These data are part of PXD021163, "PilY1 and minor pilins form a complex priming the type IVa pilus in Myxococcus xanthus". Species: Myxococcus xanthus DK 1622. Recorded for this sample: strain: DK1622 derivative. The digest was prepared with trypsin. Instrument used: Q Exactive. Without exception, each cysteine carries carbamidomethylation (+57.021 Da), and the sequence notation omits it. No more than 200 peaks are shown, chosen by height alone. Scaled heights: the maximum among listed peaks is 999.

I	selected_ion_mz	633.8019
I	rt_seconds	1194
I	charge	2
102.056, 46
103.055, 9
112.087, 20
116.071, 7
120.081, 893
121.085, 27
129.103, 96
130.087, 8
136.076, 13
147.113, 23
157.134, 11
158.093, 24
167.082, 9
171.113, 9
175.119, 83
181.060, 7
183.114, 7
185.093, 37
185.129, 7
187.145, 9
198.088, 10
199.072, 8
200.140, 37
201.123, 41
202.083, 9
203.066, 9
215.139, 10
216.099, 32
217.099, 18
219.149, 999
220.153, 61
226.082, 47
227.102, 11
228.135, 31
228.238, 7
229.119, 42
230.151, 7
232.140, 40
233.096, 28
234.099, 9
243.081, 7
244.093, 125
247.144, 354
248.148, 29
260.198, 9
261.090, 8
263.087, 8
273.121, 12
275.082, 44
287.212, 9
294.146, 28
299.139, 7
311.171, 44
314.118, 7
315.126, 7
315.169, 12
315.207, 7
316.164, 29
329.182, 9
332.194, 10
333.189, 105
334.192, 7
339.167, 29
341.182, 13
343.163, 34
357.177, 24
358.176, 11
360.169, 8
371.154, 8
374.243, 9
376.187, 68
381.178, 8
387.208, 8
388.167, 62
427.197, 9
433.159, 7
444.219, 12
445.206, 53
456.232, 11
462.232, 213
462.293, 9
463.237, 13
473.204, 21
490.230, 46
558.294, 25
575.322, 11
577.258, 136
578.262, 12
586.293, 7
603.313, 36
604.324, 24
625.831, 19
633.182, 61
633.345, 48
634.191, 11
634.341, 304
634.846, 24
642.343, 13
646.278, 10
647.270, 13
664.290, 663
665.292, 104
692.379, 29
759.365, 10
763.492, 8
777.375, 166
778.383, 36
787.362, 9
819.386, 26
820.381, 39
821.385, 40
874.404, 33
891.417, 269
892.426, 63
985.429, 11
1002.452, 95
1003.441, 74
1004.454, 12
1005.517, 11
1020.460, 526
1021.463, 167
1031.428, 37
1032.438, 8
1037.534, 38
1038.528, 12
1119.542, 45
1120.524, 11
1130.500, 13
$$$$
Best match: FVENISDETGR
ID confidence: 99%
Other possibilities: none in contention
Modifications: none
Elemental formula: C53H83N15O21
Calculated monoisotopic mass: 1265.5888 Da
Error: +0.4 ppm
Backbone bonds with an ion: 9 of 10
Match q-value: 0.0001
Protein: Lipoprotein (MXAN_3690, Q1D646)
Species: Myxococcus xanthus
Observed mass: 1265.589 Da
Residues whose order the peaks leave open: F1-V2
Peak labels:
- 102.056: Imm-E
- 112.087: Imm-R-NH3
- 120.081: Imm-F
- 121.085: Imm-F iso1
- 158.093: y1-NH3+
- 175.119: y1+
- 183.114: int(IS-H2O)
- 200.140: int(NI-CO)
- 201.123: int(IS)
- 203.066: int(SD)
- 216.099: int(EN-CO)
- 219.149: a2+
- 220.153: a2+ iso1
- 226.082: int(EN-H2O)
- 228.135: int(NI)
- 229.119: int(VE)
- 232.140: y2+
- 244.093: int(EN)
- 247.144: b2+
- 248.148: b2+ iso1
- 315.169: int(NIS)
- 316.164: y3-NH3+
- 333.189: y3+
- 334.192: y3+ iso1
- 339.167: int(ENI-H2O)
- 343.163: int(VEN)
- 357.177: int(ENI)
- 358.176: b3-H2O+
- 376.187: b3+
- 433.159: int(SDET)
- 444.219: y4-H2O+
- 445.206: y4-NH3+
- 462.232: y4+
- 463.237: y4+ iso1
- 473.204: b4-NH3+
- 490.230: b4+
- 575.322: a5+
- 577.258: y5+
- 578.262: y5+ iso1
- 586.293: b5-NH3+
- 603.313: b5+
- 646.278: y6-H2O+
- 647.270: y6-NH3+
- 664.290: y6+
- 665.292: y6+ iso1
- 759.365: y7-H2O+
- 777.375: y7+
- 778.383: y7+ iso1
- 787.362: b7-H2O+
- 891.417: y8+
- 892.426: y8+ iso1
- 1002.452: y9-H2O+
- 1003.441: y9-NH3+
- 1020.460: y9+
- 1021.463: y9+ iso1